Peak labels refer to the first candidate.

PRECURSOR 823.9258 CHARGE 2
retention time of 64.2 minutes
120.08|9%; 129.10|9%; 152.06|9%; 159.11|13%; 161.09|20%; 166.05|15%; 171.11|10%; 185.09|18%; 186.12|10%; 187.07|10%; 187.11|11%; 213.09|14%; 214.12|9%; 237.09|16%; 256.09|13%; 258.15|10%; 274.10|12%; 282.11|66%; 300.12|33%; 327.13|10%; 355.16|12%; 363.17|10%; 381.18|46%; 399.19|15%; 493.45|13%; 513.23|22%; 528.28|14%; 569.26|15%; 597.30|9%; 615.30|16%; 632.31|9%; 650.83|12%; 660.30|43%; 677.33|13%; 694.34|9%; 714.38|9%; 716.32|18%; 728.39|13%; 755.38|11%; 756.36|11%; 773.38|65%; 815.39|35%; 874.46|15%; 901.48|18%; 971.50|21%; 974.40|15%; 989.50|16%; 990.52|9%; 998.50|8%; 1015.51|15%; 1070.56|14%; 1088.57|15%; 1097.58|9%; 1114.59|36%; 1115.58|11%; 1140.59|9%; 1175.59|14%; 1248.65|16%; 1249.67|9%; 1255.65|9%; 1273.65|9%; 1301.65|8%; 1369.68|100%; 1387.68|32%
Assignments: 161.09 is y2; 874.46 is y9; 1248.65 is y12; 213.09 is b2; 300.12 is b3; 399.19 is b4; 513.23 is b5; 660.30 is b6; 773.38 is b7; 901.48 is b8; 1015.51 is b9; 1114.59 is b10; 650.83 is b12²⁺; 1387.68 is b13; 694.34 is b13²⁺; 282.11 is b3-H2O; 381.18 is b4-H2O; 755.38 is b7-H2O; 756.36 is b7-NH3; 998.50 is b9-NH3; 1097.58 is b10-NH3; 1369.68 is b13-H2O; 185.09 is a2; 632.31 is a6; 159.11 is internal-SV-CO; 171.11 is internal-VA; 186.12 is internal-VN-CO; 187.07 is internal-GE; 187.11 is internal-SV; 214.12 is internal-VN; 256.09 is internal-GES-H2O; 258.15 is internal-SVA; 274.10 is internal-GES; 120.08 is immonium F
Assignment: DPSVNFLKNVGESVAA
Reliability: 99%
Mods: none
Calculated mass: 1645.8312 Da
Precursor mass error: +3.6 ppm
Bonds covered: 12 of 15
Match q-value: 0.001
Protein match: Sequestosome-1 (SQSTM1, Q13501)
Protein positions: 231-246
Precursor neutral mass: 1645.837 Da

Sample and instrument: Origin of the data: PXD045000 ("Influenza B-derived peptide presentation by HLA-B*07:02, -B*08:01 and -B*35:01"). Species sampled: Homo sapiens. Experimental condition: strain: C1R.B*35:01; material: B-lymphoblastoid cells; genotype: transfected with HLA-B*35:01; treatment: uninfected; extract: HLA class I peptides immunopurified with W6/32 antibody; fraction: pool 6. No protease was used to prepare these peptides. Instrument: Q Exactive.